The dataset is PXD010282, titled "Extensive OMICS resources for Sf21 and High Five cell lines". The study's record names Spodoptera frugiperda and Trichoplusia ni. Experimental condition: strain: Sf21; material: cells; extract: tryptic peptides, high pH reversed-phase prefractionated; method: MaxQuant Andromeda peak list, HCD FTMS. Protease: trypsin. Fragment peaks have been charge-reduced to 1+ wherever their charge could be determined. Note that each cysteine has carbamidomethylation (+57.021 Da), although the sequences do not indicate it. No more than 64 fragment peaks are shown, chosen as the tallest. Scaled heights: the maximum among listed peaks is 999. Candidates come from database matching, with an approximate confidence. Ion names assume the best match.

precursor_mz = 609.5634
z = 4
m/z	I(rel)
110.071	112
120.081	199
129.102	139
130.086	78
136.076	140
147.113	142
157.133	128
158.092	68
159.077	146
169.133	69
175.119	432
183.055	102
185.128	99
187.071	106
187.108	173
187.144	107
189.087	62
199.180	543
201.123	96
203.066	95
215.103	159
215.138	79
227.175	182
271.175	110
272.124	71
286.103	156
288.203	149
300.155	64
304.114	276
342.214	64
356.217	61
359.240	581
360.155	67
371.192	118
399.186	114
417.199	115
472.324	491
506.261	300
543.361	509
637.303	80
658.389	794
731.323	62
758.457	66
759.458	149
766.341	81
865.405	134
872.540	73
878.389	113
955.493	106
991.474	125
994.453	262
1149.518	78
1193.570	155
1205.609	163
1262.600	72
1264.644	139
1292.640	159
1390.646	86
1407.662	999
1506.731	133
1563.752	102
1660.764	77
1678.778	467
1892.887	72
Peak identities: y1 +R 175.119, y2 +L 288.203, y3 +A 359.240, y4 +L 472.324, y5 +A 543.361, y6 +D 658.389, b2 +SD 203.066, b3 +T 304.114, b4 +I 417.199, b11 1193.570, b12 +V 1292.640, b13 +D 1407.662, b14 +V 1506.731, b15 +G 1563.752, b16 +D 1678.778, b18 +VD 1892.887, y1-NH3 158.092, y2-NH3 271.175, y3-NH3 342.214, b3-H2O 286.103, b4-H2O 399.186, b13-NH3 1390.646, b16-H2O 1660.764, a12 1264.644, internal AL-CO 157.133, internal DA-CO 159.077, internal AL 185.128, internal DA 187.071, internal VD-CO 187.108, internal TI-CO 187.144, internal IL-CO 199.180, internal VD 215.103, internal TI 215.138, internal IL 227.175, internal GVD 272.124, internal DAL 300.155, internal GVDV 371.192, immonium H 110.071, immonium F 120.081
Top candidate: SDTILFHHQGGVDVGDVDALALR
Reliability: 0.99
Formula: C106H167N31O35
Precursor mass error: +0.2 ppm
Bond coverage: 15 of 22
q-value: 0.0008
Precursor neutral mass: 2434.224 Da
Order taken from the database: S1-D2, L5-G11